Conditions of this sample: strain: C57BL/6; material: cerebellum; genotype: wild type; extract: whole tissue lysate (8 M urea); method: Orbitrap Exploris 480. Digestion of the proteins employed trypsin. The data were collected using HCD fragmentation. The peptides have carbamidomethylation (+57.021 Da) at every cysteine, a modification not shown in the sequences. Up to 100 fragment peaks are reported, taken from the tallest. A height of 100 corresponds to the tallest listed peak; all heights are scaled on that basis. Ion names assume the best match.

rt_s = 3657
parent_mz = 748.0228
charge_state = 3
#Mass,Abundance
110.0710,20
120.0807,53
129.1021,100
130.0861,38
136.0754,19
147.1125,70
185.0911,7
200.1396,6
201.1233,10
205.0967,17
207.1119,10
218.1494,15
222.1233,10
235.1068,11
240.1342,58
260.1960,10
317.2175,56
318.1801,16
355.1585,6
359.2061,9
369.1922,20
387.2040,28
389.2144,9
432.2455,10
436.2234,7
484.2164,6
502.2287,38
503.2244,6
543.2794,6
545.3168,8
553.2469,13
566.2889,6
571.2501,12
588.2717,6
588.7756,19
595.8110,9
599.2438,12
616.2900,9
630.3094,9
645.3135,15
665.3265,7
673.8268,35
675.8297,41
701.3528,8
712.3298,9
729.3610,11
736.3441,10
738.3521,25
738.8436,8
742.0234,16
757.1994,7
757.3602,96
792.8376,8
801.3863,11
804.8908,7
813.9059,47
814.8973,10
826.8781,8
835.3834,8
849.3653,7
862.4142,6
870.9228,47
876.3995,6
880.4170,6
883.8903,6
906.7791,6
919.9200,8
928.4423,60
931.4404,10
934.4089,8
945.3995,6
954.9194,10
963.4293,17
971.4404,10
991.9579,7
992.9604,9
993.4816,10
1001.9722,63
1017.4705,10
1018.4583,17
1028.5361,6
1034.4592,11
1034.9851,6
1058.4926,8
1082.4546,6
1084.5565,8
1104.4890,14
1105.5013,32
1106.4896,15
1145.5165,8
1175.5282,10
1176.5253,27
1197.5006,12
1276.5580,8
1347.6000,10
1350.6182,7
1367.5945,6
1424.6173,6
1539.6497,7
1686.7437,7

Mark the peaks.
120.0807 imm(F)
129.1021 y1-H2O
130.0861 y1-NH3
136.0754 imm(Y)
147.1125 y1
201.1233 int SI
222.1233 b2-H2O
240.1342 b2
260.1960 y2
317.2175 y3
359.2061 a3
369.1922 b3-H2O
387.2040 b3
432.2455 y4
484.2164 b4-H2O
502.2287 b4
595.8110 y10++
599.2438 b5-NH3
675.8297 y11++
712.3298 b6-NH3
729.3610 b6
742.0234 precursor-H2O+++
757.3602 y12++
792.8376 b12++
804.8908 y13-H2O++
813.9059 y13++
849.3653 b13++
862.4142 y14-NH3++
870.9228 y14++
919.9200 y15-NH3++
928.4423 y15++
954.9194 b15-NH3++
963.4293 b15++
992.9604 y16-H2O++
1001.9722 y16++

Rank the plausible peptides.
1. [Gln->pyro-Glu]-QKFDNLYCCRESILDGLK, probability 0.99

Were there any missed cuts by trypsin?
2; cleavage was missed after K2 and R10.

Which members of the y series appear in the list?
y1, y2, y3, y4, y10, y11, y12, y13, y14, y15 and y16.

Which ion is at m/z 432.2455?
The peak at m/z 432.2455 belongs to y4, i.e. the last 4 residues (DGLK), charge 1+.